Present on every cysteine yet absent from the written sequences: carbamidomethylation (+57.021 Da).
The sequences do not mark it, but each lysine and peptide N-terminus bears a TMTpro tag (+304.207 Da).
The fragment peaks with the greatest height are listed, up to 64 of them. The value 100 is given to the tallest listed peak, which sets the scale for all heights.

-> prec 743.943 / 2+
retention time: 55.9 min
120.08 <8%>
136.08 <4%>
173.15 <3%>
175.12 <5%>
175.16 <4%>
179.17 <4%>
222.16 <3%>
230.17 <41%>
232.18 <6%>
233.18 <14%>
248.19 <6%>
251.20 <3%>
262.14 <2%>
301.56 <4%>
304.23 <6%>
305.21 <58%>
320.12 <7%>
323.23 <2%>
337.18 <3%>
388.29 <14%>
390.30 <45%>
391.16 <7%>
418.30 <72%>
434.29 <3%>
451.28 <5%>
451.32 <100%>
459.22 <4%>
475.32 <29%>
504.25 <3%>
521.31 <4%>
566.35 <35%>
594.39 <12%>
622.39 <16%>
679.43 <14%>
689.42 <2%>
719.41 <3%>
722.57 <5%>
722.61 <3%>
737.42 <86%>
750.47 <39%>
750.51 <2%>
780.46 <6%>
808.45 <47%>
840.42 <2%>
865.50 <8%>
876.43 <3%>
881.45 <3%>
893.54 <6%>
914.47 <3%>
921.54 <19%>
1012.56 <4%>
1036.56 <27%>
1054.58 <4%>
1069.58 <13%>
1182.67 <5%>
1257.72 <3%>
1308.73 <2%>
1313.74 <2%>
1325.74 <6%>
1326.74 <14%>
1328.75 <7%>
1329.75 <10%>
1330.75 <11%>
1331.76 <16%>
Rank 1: LGFDAIDK (99%)
Mods: only the fixed ones
Molecular formula: C56[13C]14H113N11[15N]4O19
Calculated monoisotopic mass: 1485.8688 Da
Matched intensity: 73%
Backbone bonds with an ion: 7 of 7
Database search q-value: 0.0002
Protein match: Splicing factor, arginine/serine-rich 14 (Predicted) (Sugp2, A6KA71)
Neutral mass: 1485.871 Da
Residues the ladder does not order: none
Peak labels:
451.32  y1
566.35  y2
679.43  y3
750.47  y4
865.50  y5
1012.56  y6
1069.58  y7
418.30  b1
475.32  b2
622.39  b3
737.42  b4
808.45  b5
921.54  b6
1036.56  b7
434.29  y1-NH3
719.41  b4-H2O
390.30  a1
594.39  a3
780.46  a5
893.54  a6
320.12  int(GFD)
391.16  int(GFDA)
120.08  imm F
305.21  whole tag

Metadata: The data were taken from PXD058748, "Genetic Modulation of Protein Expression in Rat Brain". In terms of species, the sample is from Rattus norvegicus. Sample details: material: whole brain. The sample was digested using trypsin. Fragment spectra were generated by HCD and measured on Orbitrap Fusion.